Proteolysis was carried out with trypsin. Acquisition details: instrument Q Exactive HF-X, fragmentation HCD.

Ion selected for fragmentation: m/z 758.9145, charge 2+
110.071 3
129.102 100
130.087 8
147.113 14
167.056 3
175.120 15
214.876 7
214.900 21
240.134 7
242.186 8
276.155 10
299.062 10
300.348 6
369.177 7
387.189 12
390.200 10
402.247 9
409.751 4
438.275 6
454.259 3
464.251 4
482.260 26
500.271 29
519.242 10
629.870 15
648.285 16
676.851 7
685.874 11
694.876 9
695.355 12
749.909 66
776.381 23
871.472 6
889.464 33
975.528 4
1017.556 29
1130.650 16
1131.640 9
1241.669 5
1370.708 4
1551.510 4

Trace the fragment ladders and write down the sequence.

Converting the precursor at m/z 758.9145 (2+) to neutral mass gives 1515.814 Da.

y series, C-terminal residue first, counted from water plus a proton (19.018):
y1 147.113: +128.095 = K
y2 276.155: +129.042 = E
y3 390.200: +114.045 = N
y4 519.242: +129.042 = E
y5 648.285: +129.043 = E
y6 776.381: +128.096 = K
y7 889.464: +113.083 = L/I
y8 1017.556: +128.092 = K
y9 1130.650: +113.094 = L/I
Gap between the last y ion and the whole peptide (MH+): 386.17 = a gap, left open

Series: b; read from: N-terminus; start: a proton (1.007):
b 387.189: +386.182 = a gap, left open
b 500.271: +113.082 = L/I
b 1241.669: +741.398 = a gap, left open
b 1370.708: +129.039 = E
The last b ion falls 128.10 short of MH+ minus water, which corresponds to K

Result: [386.182 Da]LKLKEENEK, incomplete where a mass is shown. L is written for L/I.

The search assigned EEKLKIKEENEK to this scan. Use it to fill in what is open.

386.182: EEK, 386.180 by calculation
Its calculated mass is 1515.814 Da, and the precursor gives 1515.814.

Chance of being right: 0.99
Assignments:
129.10: y1-H2O
130.09: y1-NH3
147.11: y1
242.19: KL internal
276.16: y2
369.18: b3-H2O
387.19: b3
390.20: y3
482.26: b4-H2O
500.27: b4
519.24: y4
629.87: y10++
648.29: y5
676.85: b11-H2O++
685.87: b11++
749.91: prec-H2O++
776.38: y6
889.46: y7
1017.56: y8
1130.65: y9
1241.67: b10
1370.71: b11